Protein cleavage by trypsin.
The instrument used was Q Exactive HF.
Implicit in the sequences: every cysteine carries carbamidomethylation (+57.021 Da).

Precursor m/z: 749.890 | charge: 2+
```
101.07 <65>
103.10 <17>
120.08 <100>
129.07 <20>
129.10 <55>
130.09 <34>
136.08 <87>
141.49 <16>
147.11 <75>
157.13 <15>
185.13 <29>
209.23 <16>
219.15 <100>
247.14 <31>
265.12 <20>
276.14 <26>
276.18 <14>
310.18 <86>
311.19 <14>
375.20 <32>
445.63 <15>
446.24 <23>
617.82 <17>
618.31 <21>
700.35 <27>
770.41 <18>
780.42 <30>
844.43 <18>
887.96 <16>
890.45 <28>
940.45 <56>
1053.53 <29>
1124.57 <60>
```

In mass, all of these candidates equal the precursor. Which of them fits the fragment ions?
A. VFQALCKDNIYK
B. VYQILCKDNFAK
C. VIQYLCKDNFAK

VFQALCKDNIYK, option A.

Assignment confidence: 99%
Fragment assignments: imm. Q (101.07), imm. F (120.08), y1-H2O (129.10), y1-NH3 (130.09), imm. Y (136.08), y1 (147.11), int. AL-CO (157.13), int. AL (185.13), a2 (219.15), b2 (247.14), int. FQ (276.14), y2 (310.18), b3 (375.20), b4 (446.24), y10-H2O 2+ (617.82), y10-NH3 2+ (618.31), y11 2+ (700.35), y6 (780.42), y7 (940.45), y8 (1053.53), y9 (1124.57)